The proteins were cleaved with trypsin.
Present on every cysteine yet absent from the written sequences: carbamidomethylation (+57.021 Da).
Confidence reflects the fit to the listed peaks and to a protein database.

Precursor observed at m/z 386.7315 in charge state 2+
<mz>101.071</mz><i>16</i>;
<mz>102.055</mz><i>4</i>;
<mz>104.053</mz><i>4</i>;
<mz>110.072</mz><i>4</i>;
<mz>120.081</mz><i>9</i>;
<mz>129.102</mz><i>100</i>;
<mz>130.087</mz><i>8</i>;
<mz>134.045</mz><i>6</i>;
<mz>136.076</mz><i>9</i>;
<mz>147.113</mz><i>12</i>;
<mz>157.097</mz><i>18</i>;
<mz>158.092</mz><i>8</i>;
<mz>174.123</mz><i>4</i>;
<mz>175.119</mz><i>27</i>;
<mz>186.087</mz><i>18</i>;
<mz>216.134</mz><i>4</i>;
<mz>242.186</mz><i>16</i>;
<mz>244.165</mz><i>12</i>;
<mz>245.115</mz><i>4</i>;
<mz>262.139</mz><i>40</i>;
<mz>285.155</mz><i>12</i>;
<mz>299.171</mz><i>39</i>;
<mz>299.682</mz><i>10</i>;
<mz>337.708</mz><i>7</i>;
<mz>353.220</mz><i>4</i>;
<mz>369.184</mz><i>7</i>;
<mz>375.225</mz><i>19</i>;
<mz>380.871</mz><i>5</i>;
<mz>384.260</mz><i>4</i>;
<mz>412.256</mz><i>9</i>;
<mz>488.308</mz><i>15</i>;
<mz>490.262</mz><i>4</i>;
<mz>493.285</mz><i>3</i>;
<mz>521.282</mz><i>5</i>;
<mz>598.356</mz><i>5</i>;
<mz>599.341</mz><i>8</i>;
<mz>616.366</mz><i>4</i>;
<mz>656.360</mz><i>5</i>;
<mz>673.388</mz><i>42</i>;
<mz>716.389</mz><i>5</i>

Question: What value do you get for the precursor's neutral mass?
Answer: 771.448 Da, from (m/z − 1.00728) × 2.

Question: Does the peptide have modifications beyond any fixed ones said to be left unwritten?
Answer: Negative.

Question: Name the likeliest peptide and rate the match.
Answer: VGQLLKD [99%]

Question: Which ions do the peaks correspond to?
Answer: 101.071 -> imm. Q | 129.102 -> a2 | 134.045 -> y1 | 157.097 -> b2 | 158.092 -> GQ-CO internal | 186.087 -> GQ internal | 242.186 -> LK internal | 245.115 -> y2-NH3 | 262.139 -> y2 | 285.155 -> b3 | 299.171 -> GQL internal | 299.682 -> y5-H2O++ | 375.225 -> y3 | 412.256 -> GQLL internal | 488.308 -> y4 | 598.356 -> y5-H2O | 599.341 -> y5-NH3 | 616.366 -> y5 | 656.360 -> y6-NH3 | 673.388 -> y6